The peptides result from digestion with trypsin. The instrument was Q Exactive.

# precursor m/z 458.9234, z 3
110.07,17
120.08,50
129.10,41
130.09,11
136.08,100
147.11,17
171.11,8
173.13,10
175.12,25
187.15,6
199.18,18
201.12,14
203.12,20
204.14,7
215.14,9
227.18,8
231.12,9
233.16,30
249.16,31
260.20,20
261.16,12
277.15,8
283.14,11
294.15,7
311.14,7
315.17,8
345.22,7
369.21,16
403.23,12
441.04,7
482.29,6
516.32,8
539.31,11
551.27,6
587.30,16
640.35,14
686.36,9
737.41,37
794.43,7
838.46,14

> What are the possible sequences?
LYFITPTGHGLR [99%]

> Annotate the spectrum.
175.12 -> y1+, 345.22 -> y3+, 482.29 -> y4+, 539.31 -> y5+, 640.35 -> y6+, 737.41 -> y7+, 369.21 -> y7++, 838.46 -> y8+, 277.15 -> b2+, 249.16 -> a2+, 171.11 -> internal GL, 187.15 -> internal IT-CO, 215.14 -> internal IT, 233.16 -> internal FI-CO, 261.16 -> internal FI, 283.14 -> internal YF-CO, 311.14 -> internal YF, 110.07 -> imm H, 120.08 -> imm F, 136.08 -> imm Y